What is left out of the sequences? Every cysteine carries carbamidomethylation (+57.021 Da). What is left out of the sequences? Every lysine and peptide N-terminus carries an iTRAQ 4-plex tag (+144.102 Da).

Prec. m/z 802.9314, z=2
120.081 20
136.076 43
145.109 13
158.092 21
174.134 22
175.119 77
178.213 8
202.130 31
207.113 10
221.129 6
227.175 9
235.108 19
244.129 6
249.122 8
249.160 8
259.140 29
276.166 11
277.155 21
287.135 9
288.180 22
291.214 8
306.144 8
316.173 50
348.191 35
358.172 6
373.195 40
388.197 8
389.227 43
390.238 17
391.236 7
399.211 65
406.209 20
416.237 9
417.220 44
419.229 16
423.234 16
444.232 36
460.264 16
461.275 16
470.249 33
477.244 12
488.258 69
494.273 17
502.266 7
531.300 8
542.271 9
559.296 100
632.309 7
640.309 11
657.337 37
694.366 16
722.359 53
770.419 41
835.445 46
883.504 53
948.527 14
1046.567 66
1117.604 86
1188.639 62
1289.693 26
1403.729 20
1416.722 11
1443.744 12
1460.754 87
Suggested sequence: GNTAAYLLYAFTR
Conf.: firm
Mods: only the fixed ones; Calculated mass: 1603.8480 Da; Mass error: +0.1 ppm; Matched intensity: 86%; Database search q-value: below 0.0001; Organism: Mus musculus
Fragment ions: 175.119: y1+, 276.166: y2+, 423.234: y3+, 494.273: y4+, 657.337: y5+, 770.419: y6+, 883.504: y7+, 1046.567: y8+, 1117.604: y9+, 1188.639: y10+, 1289.693: y11+, 1403.729: y12+, 202.130: b1+, 316.173: b2+, 417.220: b3+, 488.258: b4+, 559.296: b5+, 722.359: b6+, 835.445: b7+, 948.527: b8+, 158.092: y1-NH3+, 259.140: y2-NH3+, 406.209: y3-NH3+, 477.244: y4-NH3+, 640.309: y5-NH3+, 399.211: b3-H2O+, 470.249: b4-H2O+, 542.271: b5-NH3+, 174.134: a1+, 288.180: a2+, 389.227: a3+, 460.264: a4+, 531.300: a5+, 694.366: a6+, 207.113: AY-CO internal, 221.129: FT-CO internal, 227.175: LL internal, 235.108: AY internal, 244.129: TAA internal, 249.122: FT internal, 249.160: YL-CO internal, 277.155: YL internal, 287.135: NTA internal, 306.144: AAY internal, 348.191: AYL internal, 358.172: NTAA internal, 390.238: YLL internal, 419.229: AAYL internal, 461.275: AYLL internal, 120.081: imm F, 136.076: imm Y, 145.109: intact tag

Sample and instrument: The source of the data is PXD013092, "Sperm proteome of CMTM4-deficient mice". Sample origin: Mus musculus. The sample: material: sperm; itraq mix: Cmtm4 knockout and wild type. Enzyme used for proteolysis: trypsin. Recorded on Q Exactive.